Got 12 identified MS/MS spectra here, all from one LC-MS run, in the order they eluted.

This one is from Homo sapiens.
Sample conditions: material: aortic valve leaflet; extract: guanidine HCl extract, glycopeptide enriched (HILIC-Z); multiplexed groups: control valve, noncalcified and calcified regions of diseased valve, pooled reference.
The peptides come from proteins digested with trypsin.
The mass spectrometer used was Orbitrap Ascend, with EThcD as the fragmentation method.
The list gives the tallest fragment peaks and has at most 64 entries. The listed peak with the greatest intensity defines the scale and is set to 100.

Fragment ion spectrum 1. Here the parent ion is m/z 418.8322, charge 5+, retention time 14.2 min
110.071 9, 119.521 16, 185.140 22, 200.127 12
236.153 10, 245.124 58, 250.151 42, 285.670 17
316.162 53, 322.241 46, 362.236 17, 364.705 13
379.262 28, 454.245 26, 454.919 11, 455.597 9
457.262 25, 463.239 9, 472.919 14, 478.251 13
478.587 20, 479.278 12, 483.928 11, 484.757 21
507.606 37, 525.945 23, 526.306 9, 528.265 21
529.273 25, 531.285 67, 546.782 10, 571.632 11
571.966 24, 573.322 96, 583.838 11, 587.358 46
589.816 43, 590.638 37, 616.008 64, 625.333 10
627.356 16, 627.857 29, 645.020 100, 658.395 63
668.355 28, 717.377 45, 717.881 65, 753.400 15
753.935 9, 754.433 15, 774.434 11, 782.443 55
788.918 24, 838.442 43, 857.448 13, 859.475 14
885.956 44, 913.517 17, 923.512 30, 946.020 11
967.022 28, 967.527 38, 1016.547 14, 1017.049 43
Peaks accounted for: 645.020 = c17^3 | 573.322 = c15^3 | 531.285 = y16^3 | 717.881 = z14^2+i | 616.008 = c16^3 | 658.395 = c4 | 245.124 = y2-NH3 | 782.443 = c13^2 | 587.358 = c3 | 717.377 = z14^2 | 589.816 = z11^2 | 838.442 = z8 | 250.151 = b2^2 | 967.527 = c17^2+i | 507.606 = y15^3 | 923.512 = c16^2 | 967.022 = c17^2 | 379.262 = c1 | 457.262 = c7^2 | 529.273 = z5+H | 525.945 = z16^3 | 528.265 = z5 | 478.587 = z14^3 | 285.670 = b3^2 | 913.517 = c7 | 362.236 = b1 | 627.356 = c10^2 | 754.433 = c12^2+i | 859.475 = c15^2 | 364.705 = b5^2 | 571.632 = z17^3 | 483.928 = y14^3 | 454.919 = y13^3 | 583.838 = c9^2 | 625.333 = z12^2 | 753.935 = c12^2 | 463.239 = z9^2 | 110.071 = Imm-H
Assignment: (+304.21)-GHAASPARPSRPGGPQSR [almost certain]
Mods: a TMTpro tag on the N-terminus
Molecular formula: C81[13C]7H145N31[15N]2O26
Explained intensity: 69%
Bond coverage: 14 of 17
Neutral mass: 2089.125 Da
Order not shown by the fragments: R8-P9, R11-P12, G14-P15

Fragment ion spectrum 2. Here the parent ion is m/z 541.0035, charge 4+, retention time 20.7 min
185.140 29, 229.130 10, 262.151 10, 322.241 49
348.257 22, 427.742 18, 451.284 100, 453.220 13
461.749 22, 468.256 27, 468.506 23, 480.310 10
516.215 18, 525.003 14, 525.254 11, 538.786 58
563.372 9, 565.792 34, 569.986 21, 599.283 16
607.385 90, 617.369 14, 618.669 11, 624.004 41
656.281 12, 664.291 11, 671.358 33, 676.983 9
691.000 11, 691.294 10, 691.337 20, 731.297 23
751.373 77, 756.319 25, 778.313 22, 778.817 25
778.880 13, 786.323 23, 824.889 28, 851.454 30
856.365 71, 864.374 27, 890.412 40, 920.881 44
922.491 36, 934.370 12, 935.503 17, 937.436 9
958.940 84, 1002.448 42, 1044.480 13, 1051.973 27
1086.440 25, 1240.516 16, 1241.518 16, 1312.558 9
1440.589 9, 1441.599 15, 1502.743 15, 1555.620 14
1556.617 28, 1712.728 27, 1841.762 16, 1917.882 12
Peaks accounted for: 451.284 = c1 | 607.385 = c2 | 958.940 = c14^2 | 751.373 = c11^2 | 856.365 = z15^2 | 538.786 = c7^2 | 1002.448 = c15^2 | 890.412 = c13^2 | 922.491 = c5 | 565.792 = b8^2 | 671.358 = c10^2 | 851.454 = c4 | 824.889 = c12^2 | 864.374 = y15^2 | 1712.728 = z15+H | 778.817 = z14^2+i | 1086.440 = z9 | 786.323 = y14^2 | 778.313 = z14^2 | 461.749 = c5^2 | 516.215 = y8^2 | 1241.518 = z11+H | 1240.516 = z11 | 1441.599 = z13+H | 525.003 = prec-CH4SO^4 | 1555.620 = z14 | 934.370 = y7 | 656.281 = z12^2 | 525.254 = prec-CH4SO^4+i | 664.291 = y12^2 | 262.151 = y2 | 1312.558 = z12+H | 1440.589 = z13
Assignment: (+304.21)-ERDEAGPAPPC(+57.02)M(+15.99)MHSR [highly likely]
Mods: a TMTpro tag on the N-terminus, carbamidomethylation on C11 and oxidation on M12
Molecular formula: C81[13C]7H142N26[15N]2O29S3
Explained intensity: 64%
Bond coverage: 14 of 15
Neutral mass: 2159.985 Da
Order not shown by the fragments: G6-P7

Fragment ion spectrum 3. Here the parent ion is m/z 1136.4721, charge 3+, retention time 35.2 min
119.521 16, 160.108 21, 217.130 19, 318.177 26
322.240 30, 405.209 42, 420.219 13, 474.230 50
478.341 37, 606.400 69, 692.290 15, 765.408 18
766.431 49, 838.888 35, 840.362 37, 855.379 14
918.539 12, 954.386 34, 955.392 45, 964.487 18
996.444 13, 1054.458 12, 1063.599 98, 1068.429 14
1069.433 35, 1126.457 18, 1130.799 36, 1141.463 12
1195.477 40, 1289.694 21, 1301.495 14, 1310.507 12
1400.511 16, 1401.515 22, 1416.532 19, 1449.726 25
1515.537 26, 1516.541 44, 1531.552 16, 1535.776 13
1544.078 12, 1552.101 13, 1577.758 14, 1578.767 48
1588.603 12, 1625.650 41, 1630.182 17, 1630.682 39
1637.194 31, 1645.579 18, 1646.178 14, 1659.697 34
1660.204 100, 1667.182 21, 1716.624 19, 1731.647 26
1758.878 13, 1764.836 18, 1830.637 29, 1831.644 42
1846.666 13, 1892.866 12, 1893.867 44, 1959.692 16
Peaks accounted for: 1063.599 = c6 | 606.400 = c2 | 766.431 = c3 | 1578.767 = c10 | 955.392 = z8+H | 1516.541 = z13+H | 1893.867 = c13 | 1831.644 = z16+H | 405.209 = z4+H | 1625.650 = c25^2 | 840.362 = z7+H | 478.341 = c1 | 1130.799 = prec-NH3^3 | 1069.433 = z9+H | 838.888 = b11^2 | 954.386 = z8 | 1830.637 = z16 | 318.177 = z3+H | 1731.647 = y15 | 1515.537 = z13 | 1449.726 = c9 | 1401.515 = y24-NH3^2 | 1289.694 = c8 | 1716.624 = z15+H | 1416.532 = y12 | 217.130 = z2+H | 1126.457 = z10+H | 1764.836 = c12 | 1645.579 = z14+H | 1959.692 = z17 | 1400.511 = z12 | 1531.552 = y13 | 692.290 = z6 | 1301.495 = y11 | 855.379 = y7 | 1577.758 = c10-H | 1068.429 = z9 | 1846.666 = y16 | 420.219 = y4 | 996.444 = b14^2 | 1892.866 = c13-H | 1141.463 = y10
Assignment: (+304.21)-RQC(+57.02)VPTEPC(+57.02)EDAEDDC(+57.02)GNDFQC(+57.02)STGR [almost certain]
Mods: a TMTpro tag on the N-terminus, carbamidomethylation on C3, carbamidomethylation on C9, carbamidomethylation on C16 and carbamidomethylation on C22
Molecular formula: C127[13C]7H208N40[15N]2O54S4
Explained intensity: 69%
Bond coverage: 19 of 25
Neutral mass: 3406.394 Da
Order not shown by the fragments: V4-T6, E7-P8, Q21-C22, S23-G25

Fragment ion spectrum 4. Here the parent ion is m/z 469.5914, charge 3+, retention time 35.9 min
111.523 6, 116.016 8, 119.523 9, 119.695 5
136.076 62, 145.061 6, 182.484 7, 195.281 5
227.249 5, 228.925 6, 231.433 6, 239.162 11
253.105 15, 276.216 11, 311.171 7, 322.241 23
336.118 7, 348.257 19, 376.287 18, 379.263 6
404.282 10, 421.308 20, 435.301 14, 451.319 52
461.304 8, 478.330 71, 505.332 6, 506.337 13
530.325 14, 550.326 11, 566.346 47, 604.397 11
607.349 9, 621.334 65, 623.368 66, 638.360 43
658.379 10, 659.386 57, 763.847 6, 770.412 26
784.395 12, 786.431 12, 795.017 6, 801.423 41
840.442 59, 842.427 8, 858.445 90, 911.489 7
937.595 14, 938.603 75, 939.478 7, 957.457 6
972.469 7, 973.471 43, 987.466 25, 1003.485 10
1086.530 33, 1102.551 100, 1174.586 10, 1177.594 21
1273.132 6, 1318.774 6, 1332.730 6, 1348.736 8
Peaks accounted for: 858.445 = c5 | 478.330 = c2 | 623.368 = y3 | 621.334 = b3 | 136.076 = Imm-Y | 451.319 = y1 | 566.346 = y2 | 638.360 = c3 | 973.471 = c6 | 801.423 = c4 | 770.412 = z4 | 987.466 = z6 | 421.308 = c1 | 376.287 = a1 | 435.301 = z1 | 786.431 = y4 | 784.395 = b4 | 550.326 = z2 | 404.282 = b1 | 1003.485 = y6 | 607.349 = z3 | 461.304 = b2 | 972.469 = c6-H | 336.118 = internal-YGD
Assignment: (+304.21)-VGC(+57.02)YGDK(+304.21) [almost certain]
Mods: a TMTpro tag on the N-terminus, carbamidomethylation on C3 and a TMTpro tag on K7
Molecular formula: C49[13C]14H101N11[15N]4O18S
Explained intensity: 54%
Bond coverage: 6 of 6
Neutral mass: 1405.752 Da
Order not shown by the fragments: none

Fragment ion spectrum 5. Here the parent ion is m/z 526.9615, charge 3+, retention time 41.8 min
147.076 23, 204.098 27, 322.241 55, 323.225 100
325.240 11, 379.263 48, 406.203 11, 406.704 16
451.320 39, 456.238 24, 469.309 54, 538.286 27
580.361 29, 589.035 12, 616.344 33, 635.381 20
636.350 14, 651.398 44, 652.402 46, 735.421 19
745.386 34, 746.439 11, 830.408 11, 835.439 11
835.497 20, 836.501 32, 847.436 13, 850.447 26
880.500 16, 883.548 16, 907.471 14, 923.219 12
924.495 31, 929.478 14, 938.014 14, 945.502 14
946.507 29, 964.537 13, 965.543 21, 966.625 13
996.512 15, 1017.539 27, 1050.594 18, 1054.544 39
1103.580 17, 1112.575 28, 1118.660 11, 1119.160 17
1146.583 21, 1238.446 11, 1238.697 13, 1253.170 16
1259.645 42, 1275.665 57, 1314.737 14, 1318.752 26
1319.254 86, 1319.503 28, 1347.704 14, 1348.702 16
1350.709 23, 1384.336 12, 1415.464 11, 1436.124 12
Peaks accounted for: 469.309 = c1 | 651.398 = y3 | 451.320 = y1 | 745.386 = c3 | 616.344 = c2 | 836.501 = z5+H | 580.361 = y2 | 1112.575 = z7+H | 965.543 = z6+H | 835.497 = z5 | 635.381 = z3 | 945.502 = c5 | 964.537 = z6
Assignment: (+304.21)-FM(+15.99)ETVAEK(+304.21) [almost certain]
Mods: a TMTpro tag on the N-terminus, oxidation on M2 and a TMTpro tag on K8
Molecular formula: C58[13C]14H117N11[15N]4O21S
Explained intensity: 24%
Bond coverage: 6 of 7
Neutral mass: 1577.863 Da
Order not shown by the fragments: T4-V5

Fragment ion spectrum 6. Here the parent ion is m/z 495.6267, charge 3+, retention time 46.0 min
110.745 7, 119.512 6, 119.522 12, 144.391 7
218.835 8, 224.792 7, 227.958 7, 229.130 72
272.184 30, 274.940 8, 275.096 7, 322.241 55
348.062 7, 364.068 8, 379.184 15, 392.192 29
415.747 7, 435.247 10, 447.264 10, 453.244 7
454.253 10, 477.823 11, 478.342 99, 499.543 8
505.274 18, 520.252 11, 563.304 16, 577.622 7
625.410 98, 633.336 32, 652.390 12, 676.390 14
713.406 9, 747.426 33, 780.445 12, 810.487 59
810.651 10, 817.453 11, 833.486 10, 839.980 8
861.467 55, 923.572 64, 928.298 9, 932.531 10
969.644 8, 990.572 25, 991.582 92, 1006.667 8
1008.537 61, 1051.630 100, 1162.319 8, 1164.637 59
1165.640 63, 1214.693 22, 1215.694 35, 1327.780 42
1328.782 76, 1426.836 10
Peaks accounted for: 1051.630 = c6 | 478.342 = c1 | 625.410 = c2 | 923.572 = c5 | 1008.537 = z8 | 810.487 = c4 | 861.467 = z7 | 1327.780 = c8 | 747.426 = z6 | 272.184 = z2 | 1214.693 = c7 | 563.304 = z4 | 676.390 = z5 | 435.247 = z3
Assignment: (+304.21)-RFNALQYLR [almost certain]
Mods: a TMTpro tag on the N-terminus
Molecular formula: C62[13C]7H110N18[15N]2O16
Explained intensity: 45%
Bond coverage: 8 of 8
Neutral mass: 1483.858 Da
Order not shown by the fragments: none

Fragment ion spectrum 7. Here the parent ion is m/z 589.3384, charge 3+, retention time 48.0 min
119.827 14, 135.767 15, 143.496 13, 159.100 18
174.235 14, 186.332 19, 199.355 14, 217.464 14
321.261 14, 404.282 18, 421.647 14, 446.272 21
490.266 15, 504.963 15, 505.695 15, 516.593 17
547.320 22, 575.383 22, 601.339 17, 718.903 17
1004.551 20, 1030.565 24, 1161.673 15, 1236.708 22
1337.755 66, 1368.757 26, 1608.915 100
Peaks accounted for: 1608.915 = c14 | 1337.755 = c11 | 547.320 = y5 | 575.383 = c3 | 1236.708 = c10 | 446.272 = y4 | 1004.551 = z10 | 404.282 = b1 | 159.100 = z1
Assignment: (+304.21)-VPGTSTSATLTGLTR [highly likely]
Mods: a TMTpro tag on the N-terminus
Molecular formula: C69[13C]7H133N19[15N]2O26
Explained intensity: 52%
Bond coverage: 6 of 14
Neutral mass: 1764.993 Da
Order not shown by the fragments: P2-G3, T4-S5, T6-L10, G12-T14

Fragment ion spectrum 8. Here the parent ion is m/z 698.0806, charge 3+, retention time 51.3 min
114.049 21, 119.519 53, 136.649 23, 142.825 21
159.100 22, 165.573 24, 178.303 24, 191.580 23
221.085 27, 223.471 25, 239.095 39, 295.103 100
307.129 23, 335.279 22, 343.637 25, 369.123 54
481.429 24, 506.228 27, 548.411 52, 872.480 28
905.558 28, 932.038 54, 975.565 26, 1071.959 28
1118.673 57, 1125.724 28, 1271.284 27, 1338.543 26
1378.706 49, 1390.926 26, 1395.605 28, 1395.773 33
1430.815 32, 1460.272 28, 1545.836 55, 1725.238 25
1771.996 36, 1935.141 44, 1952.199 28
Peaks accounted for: 1118.673 = c7 | 1545.836 = z11 | 548.411 = c2 | 1935.141 = c12 | 1430.815 = z10 | 905.558 = c5 | 975.565 = z6 | 159.100 = z1
Assignment: (+304.21)-IIDELNVK(+304.21)PEGTR [highly likely]
Mods: a TMTpro tag on the N-terminus and a TMTpro tag on K8
Molecular formula: C80[13C]14H160N20[15N]4O28
Explained intensity: 24%
Bond coverage: 5 of 12
Neutral mass: 2091.220 Da
Order not shown by the fragments: I1-I2, E4-L5, N6-V7, K8-T12

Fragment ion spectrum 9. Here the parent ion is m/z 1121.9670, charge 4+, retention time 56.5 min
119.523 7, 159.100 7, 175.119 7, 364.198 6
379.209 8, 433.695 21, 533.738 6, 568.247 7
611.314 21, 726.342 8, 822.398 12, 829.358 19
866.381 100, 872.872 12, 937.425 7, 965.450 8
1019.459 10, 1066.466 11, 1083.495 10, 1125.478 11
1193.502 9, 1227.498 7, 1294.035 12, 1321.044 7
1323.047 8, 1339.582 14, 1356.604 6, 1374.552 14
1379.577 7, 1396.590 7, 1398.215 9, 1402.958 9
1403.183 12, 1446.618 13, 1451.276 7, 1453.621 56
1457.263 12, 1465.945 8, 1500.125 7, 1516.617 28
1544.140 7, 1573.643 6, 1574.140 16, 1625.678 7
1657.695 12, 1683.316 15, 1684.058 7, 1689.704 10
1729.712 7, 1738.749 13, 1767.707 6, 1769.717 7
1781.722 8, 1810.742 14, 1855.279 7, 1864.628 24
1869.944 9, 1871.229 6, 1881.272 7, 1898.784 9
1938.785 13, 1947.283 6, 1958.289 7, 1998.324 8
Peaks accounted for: 866.381 = y7 | 1453.621 = b9 | 1516.617 = y26^2 | 433.695 = y7^2 | 611.314 = c2 | 829.358 = y14^2 | 1574.140 = y27^2+i | 1339.582 = b8 | 1738.749 = b12 | 872.872 = y15^2 | 1657.695 = y14 | 822.398 = b4 | 1294.035 = y22^2 | 1066.466 = b6 | 1125.478 = y9 | 1083.495 = c6 | 1898.784 = b13 | 379.209 = y3 | 726.342 = c3 | 965.450 = y8 | 175.119 = y1 | 159.100 = z1 | 937.425 = b5 | 364.198 = z3+H | 1573.643 = y27^2 | 1356.604 = c8
Assignment: (+304.21)-C(+57.02)EDIDEC(+57.02)LNPSTC(+57.02)PDEQC(+57.02)VNSPGSYQC(+57.02)VPC(+57.02)TEGFR [highly likely]
Mods: a TMTpro tag on the N-terminus, carbamidomethylation on C1, carbamidomethylation on C7, carbamidomethylation on C13, carbamidomethylation on C18, carbamidomethylation on C27 and carbamidomethylation on C30
Molecular formula: C175[13C]7H279N49[15N]2O69S6
Explained intensity: 56%
Bond coverage: 16 of 34
Neutral mass: 4483.839 Da
Order not shown by the fragments: C1-E2, C7-L8, P10-T12, P14-N20, P22-Q26, P29-E32, G33-F34

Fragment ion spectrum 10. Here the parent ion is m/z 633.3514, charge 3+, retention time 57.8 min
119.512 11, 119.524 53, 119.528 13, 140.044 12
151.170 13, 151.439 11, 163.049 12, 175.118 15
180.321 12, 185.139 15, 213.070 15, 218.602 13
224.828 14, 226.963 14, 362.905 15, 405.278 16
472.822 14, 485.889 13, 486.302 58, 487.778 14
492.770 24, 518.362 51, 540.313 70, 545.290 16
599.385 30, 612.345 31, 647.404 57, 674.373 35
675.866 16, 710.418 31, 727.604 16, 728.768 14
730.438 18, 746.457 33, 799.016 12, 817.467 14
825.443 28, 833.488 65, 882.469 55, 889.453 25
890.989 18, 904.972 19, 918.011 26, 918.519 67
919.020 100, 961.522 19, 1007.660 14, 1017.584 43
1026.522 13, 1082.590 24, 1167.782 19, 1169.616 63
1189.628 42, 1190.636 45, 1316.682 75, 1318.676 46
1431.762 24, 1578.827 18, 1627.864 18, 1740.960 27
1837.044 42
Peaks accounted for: 1316.682 = c9 | 833.488 = y7 | 1169.616 = c8 | 486.302 = y4 | 882.469 = c5 | 1017.584 = z9 | 746.457 = y6 | 599.385 = y5 | 825.443 = c4 | 1740.960 = c13 | 1082.590 = c7 | 1627.864 = c12 | 730.438 = z6 | 175.118 = y1 | 817.467 = z7
Assignment: (+304.21)-M(+15.99)IENGSLSFLPTLR [almost certain]
Mods: a TMTpro tag on the N-terminus and oxidation on M1
Molecular formula: C78[13C]7H141N19[15N]2O25S
Explained intensity: 32%
Bond coverage: 8 of 13
Neutral mass: 1897.032 Da
Order not shown by the fragments: M1-N4, S6-L7, P11-T12

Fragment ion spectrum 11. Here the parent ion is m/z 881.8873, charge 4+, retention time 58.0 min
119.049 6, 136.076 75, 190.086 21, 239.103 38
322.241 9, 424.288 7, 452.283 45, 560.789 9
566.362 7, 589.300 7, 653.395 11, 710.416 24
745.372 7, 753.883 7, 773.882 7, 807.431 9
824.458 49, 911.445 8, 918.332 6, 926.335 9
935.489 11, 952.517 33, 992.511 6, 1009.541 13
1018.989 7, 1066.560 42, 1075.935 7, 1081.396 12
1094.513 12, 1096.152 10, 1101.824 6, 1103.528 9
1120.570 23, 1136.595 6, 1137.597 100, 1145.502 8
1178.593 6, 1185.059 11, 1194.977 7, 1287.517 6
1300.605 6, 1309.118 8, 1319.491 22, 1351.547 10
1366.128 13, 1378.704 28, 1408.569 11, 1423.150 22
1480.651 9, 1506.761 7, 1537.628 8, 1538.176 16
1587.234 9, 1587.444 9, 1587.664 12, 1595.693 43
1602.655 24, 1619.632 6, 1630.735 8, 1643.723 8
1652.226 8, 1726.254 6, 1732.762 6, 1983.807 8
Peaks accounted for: 1137.597 = c9 | 136.076 = Imm-Y | 824.458 = c5 | 452.283 = b1 | 1066.560 = c8 | 239.103 = y2 | 952.517 = c6 | 1378.704 = c12 | 710.416 = c4 | 1120.570 = b9 | 1319.491 = y11 | 1009.541 = c7 | 653.395 = c3 | 935.489 = b6 | 807.431 = b5 | 926.335 = y8 | 566.362 = c2 | 424.288 = a1 | 1506.761 = c13 | 1136.595 = c9-H | 992.511 = b7 | 1619.632 = y15
Assignment: (+304.21)-FPSGNQGGAGPSQGSGGGTGGSVYTEDNDDDLYG [highly likely]
Mods: a TMTpro tag on the N-terminus
Molecular formula: C140[13C]7H215N39[15N]2O60
Explained intensity: 57%
Bond coverage: 15 of 33
Neutral mass: 3523.520 Da
Order not shown by the fragments: G10-S12, G14-T19, G20-V23, Y24-E26, D27-L32, Y33-G34

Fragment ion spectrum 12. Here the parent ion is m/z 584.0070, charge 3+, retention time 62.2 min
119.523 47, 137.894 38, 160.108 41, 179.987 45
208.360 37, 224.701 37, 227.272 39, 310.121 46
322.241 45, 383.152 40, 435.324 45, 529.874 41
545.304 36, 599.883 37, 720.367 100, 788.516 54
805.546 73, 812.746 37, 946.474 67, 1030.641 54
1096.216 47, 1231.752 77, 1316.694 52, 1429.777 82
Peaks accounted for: 720.367 = y6 | 1231.752 = c9 | 805.546 = c5 | 946.474 = z8 | 788.516 = b5 | 1030.641 = b7 | 1316.694 = z12 | 435.324 = c1
Assignment: (+304.21)-ILISGLEPSTPYR [highly likely]
Mods: a TMTpro tag on the N-terminus
Molecular formula: C74[13C]7H133N17[15N]2O23
Explained intensity: 43%
Bond coverage: 4 of 12
Neutral mass: 1748.999 Da
Order not shown by the fragments: L2-G5, L6-E7, P8-S9, T10-R13